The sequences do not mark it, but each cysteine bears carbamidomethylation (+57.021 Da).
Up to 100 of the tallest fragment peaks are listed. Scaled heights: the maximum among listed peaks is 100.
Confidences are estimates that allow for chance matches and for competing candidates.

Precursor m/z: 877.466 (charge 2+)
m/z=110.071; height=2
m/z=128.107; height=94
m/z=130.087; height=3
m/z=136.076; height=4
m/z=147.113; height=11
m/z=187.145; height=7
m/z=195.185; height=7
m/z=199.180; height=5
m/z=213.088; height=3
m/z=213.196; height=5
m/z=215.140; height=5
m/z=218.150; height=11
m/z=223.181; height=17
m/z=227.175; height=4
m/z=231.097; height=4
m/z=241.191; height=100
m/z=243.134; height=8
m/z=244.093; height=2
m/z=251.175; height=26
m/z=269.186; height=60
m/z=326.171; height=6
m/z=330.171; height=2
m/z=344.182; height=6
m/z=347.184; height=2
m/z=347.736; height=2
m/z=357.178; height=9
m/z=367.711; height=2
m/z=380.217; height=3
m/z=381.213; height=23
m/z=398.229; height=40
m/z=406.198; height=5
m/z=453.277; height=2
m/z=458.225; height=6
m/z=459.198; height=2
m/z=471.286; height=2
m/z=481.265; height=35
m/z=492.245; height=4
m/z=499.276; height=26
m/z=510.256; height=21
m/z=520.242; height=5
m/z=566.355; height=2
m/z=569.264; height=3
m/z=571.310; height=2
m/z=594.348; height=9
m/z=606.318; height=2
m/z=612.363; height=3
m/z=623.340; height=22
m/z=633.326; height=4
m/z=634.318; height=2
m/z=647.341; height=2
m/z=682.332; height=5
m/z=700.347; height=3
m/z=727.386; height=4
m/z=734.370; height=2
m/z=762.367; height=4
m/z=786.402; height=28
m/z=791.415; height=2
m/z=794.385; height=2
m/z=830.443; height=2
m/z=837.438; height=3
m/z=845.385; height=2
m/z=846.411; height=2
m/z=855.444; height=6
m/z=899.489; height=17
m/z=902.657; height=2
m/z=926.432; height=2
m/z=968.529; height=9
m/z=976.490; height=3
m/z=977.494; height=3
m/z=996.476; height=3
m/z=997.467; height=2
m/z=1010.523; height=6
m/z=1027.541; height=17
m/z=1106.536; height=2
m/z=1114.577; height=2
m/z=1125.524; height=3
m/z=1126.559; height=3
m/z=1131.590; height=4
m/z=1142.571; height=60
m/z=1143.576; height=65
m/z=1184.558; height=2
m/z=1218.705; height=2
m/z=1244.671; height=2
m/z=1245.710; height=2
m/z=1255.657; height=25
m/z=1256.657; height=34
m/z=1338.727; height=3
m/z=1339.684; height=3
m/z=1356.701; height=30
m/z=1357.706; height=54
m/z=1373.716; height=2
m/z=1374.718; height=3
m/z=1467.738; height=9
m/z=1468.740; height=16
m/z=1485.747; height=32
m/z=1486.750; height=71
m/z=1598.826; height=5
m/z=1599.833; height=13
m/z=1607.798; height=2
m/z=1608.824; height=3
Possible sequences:
- (+42.01)-LLETIDQLYLEYAK, 99%
Elemental formula: C82H128N16O26; Theoretical neutral mass: 1752.9186 Da; Backbone bonds with an ion: 13 of 13; Taxon: Homo sapiens; Measured neutral mass: 1752.917 Da
Explained peaks:
y1+ +K: 147.113
y2+ +A: 218.150
y3+ +Y: 381.213
y4+ +E: 510.256
y5+ +L: 623.340
y6+ +Y: 786.402
y7+ +L: 899.489
y8+ +Q: 1027.541
y9+ +D: 1142.571
y10+ +I: 1255.657
y11+ +T: 1356.701
y12+ +E: 1485.747
y13+ +L: 1598.826
b2+ +(+42.01)-LL: 269.186
b3+ +E: 398.229
b4+ +T: 499.276
b5+ +I: 612.363
b6+ +D: 727.386
b7+ +Q: 855.444
b8+ +L: 968.529
b9+ +Y: 1131.590
b10+ +L: 1244.671
b11+ +E: 1373.716
y1-NH3+: 130.087
y4-H2O+: 492.245
y5-NH3+: 606.318
y8-NH3+: 1010.523
y11-NH3+: 1339.684
y12-H2O+: 1467.738
y12-H2O++: 734.370
b2-H2O+: 251.175
b3-H2O+: 380.217
b4-H2O+: 481.265
b5-H2O+: 594.348
b7-H2O+: 837.438
a1+: 128.107
a2+: 241.191
int TI-CO: 187.145
int ET-H2O: 213.088
int TI: 215.140
int ET: 231.097
int LE: 243.134
int DQ: 244.093
int LET-H2O: 326.171
int LET: 344.182
int IDQ: 357.178
int YLE: 406.198
int TIDQ: 458.225
int DQLY: 520.242
int YLEY: 569.264
imm. Y: 136.076
y9+ isotope: 1143.576
y10+ isotope: 1256.657
b11+ isotope: 1374.718

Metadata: The sample originates from Homo sapiens. Protease used: trypsin. For these spectra the fragmentation method was HCD.